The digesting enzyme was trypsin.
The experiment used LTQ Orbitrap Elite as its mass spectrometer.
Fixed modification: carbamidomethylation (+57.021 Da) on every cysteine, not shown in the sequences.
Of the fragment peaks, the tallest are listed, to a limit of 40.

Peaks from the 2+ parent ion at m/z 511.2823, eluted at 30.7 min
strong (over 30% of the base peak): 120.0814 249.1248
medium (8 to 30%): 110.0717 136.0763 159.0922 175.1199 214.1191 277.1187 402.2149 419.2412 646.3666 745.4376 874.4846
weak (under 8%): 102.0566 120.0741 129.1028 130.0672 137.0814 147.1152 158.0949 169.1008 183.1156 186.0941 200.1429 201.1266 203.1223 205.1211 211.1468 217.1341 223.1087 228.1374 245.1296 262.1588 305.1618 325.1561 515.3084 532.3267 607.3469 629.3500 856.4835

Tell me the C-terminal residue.
R, that is, arginine.

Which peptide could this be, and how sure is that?
FEVNLPFR, 0.99

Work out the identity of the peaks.
immonium E at 102.06; immonium F at 120.08; y1-NH3 at 158.09; y1 at 175.12; int LP at 211.15; int VN at 214.12; int PF-CO at 217.13; int PF at 245.13; a2 at 249.12; b2 at 277.12; y2-NH3 at 305.16; y3-NH3 at 402.21; y3 at 419.24; y4 at 532.33; y5-NH3 at 629.35; y5 at 646.37; y6 at 745.44; y7 at 874.48